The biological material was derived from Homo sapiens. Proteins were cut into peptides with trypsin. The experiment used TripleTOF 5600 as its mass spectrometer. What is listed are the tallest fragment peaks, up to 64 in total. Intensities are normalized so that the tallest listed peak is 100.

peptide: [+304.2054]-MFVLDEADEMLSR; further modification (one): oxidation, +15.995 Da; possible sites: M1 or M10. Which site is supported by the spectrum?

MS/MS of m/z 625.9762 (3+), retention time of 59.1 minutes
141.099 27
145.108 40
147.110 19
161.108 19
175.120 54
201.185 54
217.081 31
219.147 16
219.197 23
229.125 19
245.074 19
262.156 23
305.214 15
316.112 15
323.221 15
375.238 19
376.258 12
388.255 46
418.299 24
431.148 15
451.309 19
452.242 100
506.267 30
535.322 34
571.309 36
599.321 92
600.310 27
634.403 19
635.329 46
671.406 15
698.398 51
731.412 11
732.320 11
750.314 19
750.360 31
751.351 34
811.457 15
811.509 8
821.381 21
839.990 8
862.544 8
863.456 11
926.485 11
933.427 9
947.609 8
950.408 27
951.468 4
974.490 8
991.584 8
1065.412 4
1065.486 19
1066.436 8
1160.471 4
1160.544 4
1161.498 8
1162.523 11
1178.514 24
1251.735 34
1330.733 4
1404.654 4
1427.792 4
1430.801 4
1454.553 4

The site that agrees with b1 at 452.242, b2 at 599.321 and b3 at 698.398 is M1 and not M10. The site is M1, and the peptide is written [+304.2054]-M[+15.9949]FVLDEADEMLSR.

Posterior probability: 99%
Matched peaks:
ion	m/z
y1	175.12
y2	262.16
y3	375.24
y4	506.27
y5	635.33
y6	750.36
y7	821.38
y8	950.41
y10	1178.51
b1	452.24
b2	599.32
b3	698.40
b4	811.46
b5	926.49
y6-H2O	732.32
y10-H2O	1160.54
y10-NH3	1161.50
b2-CH4SO	535.32
int. DEA	316.11
tag ion	305.21